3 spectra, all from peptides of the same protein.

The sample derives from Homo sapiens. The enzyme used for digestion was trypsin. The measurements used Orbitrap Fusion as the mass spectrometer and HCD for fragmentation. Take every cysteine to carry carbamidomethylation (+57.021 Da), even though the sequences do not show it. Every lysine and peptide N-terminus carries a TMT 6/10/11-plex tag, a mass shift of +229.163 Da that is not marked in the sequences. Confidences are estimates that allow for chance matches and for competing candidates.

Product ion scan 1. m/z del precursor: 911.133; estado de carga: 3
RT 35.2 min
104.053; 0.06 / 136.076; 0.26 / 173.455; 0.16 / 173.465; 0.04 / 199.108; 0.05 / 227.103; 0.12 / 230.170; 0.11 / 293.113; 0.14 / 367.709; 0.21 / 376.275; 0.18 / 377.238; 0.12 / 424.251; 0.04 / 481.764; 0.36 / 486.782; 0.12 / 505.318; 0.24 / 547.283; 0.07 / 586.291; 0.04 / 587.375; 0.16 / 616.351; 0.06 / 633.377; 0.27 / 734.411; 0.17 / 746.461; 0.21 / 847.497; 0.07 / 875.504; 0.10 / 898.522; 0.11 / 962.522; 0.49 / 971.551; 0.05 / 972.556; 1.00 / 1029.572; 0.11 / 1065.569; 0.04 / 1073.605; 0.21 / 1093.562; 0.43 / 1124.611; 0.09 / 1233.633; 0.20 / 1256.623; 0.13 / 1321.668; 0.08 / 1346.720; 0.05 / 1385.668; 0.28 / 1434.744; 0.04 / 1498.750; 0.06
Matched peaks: y1 at 376.275; y2 at 505.318; y3 at 633.377; y4 at 746.461; y5 at 875.504; y6 at 972.556; y6^2+ at 486.782; y7 at 1073.605; y8 at 1233.633; y9 at 1346.720; b1 at 377.238; b3 at 587.375; b4 at 734.411; b5 at 847.497; b6 at 962.522; b7 at 1093.562; b8 at 1256.623; b9 at 1385.668; b10 at 1498.750; y3-17 at 616.351; b6-64 at 898.522; b9-64 at 1321.668; a7 at 1065.569; internal TP at 199.108; internal PE at 227.103; internal YE at 293.113; internal PLM[+15.9949]LD at 586.291; imm. M at 104.053; imm. Y at 136.076; whole tag at 230.170
Matches: {"FPLM[+15.9949]LDMYELCTPELQEK": "secure, 99%"}

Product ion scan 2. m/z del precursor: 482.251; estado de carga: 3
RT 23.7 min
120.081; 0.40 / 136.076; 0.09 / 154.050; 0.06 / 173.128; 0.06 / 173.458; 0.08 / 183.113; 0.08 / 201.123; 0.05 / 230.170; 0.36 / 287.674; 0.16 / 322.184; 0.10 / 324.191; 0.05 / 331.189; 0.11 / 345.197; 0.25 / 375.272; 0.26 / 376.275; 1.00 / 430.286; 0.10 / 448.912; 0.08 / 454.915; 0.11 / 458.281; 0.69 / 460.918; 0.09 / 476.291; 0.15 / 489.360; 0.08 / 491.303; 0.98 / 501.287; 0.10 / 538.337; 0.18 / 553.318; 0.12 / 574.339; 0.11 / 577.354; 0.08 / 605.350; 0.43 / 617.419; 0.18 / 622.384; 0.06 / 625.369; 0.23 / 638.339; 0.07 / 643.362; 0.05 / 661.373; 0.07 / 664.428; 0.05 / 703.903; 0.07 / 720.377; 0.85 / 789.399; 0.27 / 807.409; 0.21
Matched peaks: y1 at 376.275; y2 at 491.303; y3 at 638.339; b1 at 345.197; b2 at 458.281; b3 at 605.350; b4 at 720.377; b5 at 807.409; y3-64 at 574.339; y4-64 at 661.373; b5-18 at 789.399; a2 at 430.286; a3 at 577.354; p-64^3+ at 460.918; imm. F at 120.081; whole tag at 230.170
Matches: {"DLFDSM[+15.9949]DK": "secure, 99%"}

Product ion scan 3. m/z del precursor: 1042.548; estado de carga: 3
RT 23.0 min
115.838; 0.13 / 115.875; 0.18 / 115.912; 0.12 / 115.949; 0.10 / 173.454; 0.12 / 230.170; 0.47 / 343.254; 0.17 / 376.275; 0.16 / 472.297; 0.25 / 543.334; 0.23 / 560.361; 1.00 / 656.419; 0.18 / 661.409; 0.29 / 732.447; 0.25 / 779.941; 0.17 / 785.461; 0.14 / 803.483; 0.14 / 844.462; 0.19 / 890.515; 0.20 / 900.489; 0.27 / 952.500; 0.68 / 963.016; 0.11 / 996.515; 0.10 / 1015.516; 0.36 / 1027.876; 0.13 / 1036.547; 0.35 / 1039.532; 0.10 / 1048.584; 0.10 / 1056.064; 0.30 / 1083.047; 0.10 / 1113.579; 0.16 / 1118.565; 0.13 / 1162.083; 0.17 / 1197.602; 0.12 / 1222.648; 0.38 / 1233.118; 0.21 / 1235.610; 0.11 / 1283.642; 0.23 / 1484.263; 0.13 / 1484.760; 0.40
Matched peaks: y1 at 376.275; y3 at 560.361; y4 at 661.409; y5 at 732.447; y6 at 803.483; y7 at 890.515; y9 at 1048.584; y11 at 1222.648; y15^2+ at 963.016; y17^2+ at 1056.064; y18^2+ at 1113.579; y20^2+ at 1235.610; b1 at 343.254; b2 at 472.297; b3 at 543.334; b4 at 656.419; b5 at 785.461; b6 at 900.489; b7 at 1015.516; b10^2+ at 779.941; b11^2+ at 844.462; b13^2+ at 952.500; b15^2+ at 1039.532; b16^2+ at 1083.047; b17^2+ at 1118.565; b18^2+ at 1162.083; b19^2+ at 1197.602; b20^2+ at 1233.118; b21^2+ at 1283.642; p-18^3+ at 1036.547; whole tag at 230.170
Matches: {"LEAIEDDSVKETDSSSASAATPSK": "secure, 99%"}

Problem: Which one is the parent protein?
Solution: Ubiquitin carboxyl-terminal hydrolase 14 (USP14, P54578).

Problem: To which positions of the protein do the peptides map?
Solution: DLFDSMDK (158-165), LEAIEDDSVKETDSSSASAATPSK (215-238), FPLMLDMYELCTPELQEK (349-366).

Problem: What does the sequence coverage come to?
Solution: The coverage comes to 50 of 494 residues, or 10%.